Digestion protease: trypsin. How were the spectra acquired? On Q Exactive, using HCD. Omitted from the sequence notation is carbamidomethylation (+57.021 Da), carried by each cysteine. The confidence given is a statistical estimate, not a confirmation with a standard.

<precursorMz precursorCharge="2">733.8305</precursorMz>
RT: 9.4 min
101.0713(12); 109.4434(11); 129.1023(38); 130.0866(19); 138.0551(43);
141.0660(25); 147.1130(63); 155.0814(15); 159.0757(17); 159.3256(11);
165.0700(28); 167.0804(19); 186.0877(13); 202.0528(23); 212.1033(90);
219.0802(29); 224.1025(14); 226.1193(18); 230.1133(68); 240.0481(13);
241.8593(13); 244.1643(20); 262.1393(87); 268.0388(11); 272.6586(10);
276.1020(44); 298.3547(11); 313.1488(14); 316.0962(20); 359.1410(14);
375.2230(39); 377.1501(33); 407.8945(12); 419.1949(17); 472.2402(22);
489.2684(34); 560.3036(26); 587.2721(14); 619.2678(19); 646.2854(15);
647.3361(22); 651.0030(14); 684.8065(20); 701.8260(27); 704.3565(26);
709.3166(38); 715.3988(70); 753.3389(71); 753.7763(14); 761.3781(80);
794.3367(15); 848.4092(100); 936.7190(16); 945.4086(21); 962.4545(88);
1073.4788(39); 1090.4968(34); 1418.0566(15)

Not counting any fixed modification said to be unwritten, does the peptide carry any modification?
Affirmative: oxidation on M4.

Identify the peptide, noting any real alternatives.
ASAM[Oxidation]QNSGGSANLDK, 0.99

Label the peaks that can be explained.
101.0713,Q immonium
129.1023,y1-H2O
130.0866,y1-NH3
141.0660,b2-H2O
147.1130,y1
159.0757,b2
186.0877,int. AN
212.1033,b3-H2O
219.0802,int. AM[Oxidation]
230.1133,b3
262.1393,y2
276.1020,int. M[Oxidation]Q
313.1488,b4-CH4SO
359.1410,b4-H2O
375.2230,y3
377.1501,b4
472.2402,y4-NH3
489.2684,y4
560.3036,y5
646.2854,y13-NH3++
647.3361,y6
701.8260,precursor-CH4SO++
704.3565,y7
761.3781,y8
848.4092,y9
962.4545,y10
1073.4788,y11-NH3

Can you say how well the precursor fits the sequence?
The m/z should be 733.8306 in theory, so the error is -0.2 ppm.

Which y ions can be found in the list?
y1, y2, y3, y4, y5, y6, y7, y8, y9 and y10.